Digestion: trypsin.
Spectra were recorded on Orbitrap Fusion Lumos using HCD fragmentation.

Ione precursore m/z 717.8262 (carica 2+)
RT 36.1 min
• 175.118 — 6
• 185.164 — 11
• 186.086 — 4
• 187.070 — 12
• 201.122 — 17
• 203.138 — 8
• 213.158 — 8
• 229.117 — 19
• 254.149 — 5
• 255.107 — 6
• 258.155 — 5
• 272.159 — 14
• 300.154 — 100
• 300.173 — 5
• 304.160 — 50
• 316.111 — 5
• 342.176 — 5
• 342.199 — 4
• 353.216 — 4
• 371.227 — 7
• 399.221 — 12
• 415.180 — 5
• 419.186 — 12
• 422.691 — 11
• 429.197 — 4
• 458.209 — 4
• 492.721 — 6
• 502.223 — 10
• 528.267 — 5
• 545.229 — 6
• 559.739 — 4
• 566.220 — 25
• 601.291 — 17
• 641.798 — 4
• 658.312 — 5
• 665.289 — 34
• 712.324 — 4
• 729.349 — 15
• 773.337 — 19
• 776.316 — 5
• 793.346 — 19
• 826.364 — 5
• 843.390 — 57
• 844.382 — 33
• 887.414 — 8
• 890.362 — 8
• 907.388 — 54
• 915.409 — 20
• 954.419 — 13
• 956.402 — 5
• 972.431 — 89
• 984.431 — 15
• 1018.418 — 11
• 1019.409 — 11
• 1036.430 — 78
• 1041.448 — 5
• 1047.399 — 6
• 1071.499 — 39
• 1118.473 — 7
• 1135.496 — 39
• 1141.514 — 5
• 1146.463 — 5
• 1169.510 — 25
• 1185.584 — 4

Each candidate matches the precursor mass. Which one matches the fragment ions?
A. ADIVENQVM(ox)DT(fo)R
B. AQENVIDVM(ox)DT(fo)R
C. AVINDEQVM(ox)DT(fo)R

A, which is ADIVENQVM(ox)DT(fo)R. Counting the matched b and y ions gives 13 for A, 5 for B and 6 for C.

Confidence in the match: 90%
Peak identities:
* 175.118 = y1
* 185.164 = int(IV-CO)
* 187.070 = b2
* 201.122 = int(DI-CO)
* 213.158 = int(IV)
* 229.117 = int(DI)
* 272.159 = a3
* 300.154 = b3
* 304.160 = y2
* 342.176 = int(NQV)
* 342.199 = int(IVE)
* 371.227 = a4
* 399.221 = b4
* 419.186 = y3
* 502.223 = y4-CH4SO
* 528.267 = b5
* 559.739 = y9-NH3++
* 566.220 = y4
* 601.291 = y5-CH4SO
* 665.289 = y5
* 729.349 = y6-CH4SO
* 776.316 = y6-NH3
* 793.346 = y6
* 843.390 = y7-CH4SO
* 890.362 = y7-NH3
* 907.388 = y7
* 972.431 = y8-CH4SO
* 1018.418 = y8-H2O
* 1019.409 = y8-NH3
* 1036.430 = y8
* 1071.499 = y9-CH4SO
* 1118.473 = y9-NH3
* 1135.496 = y9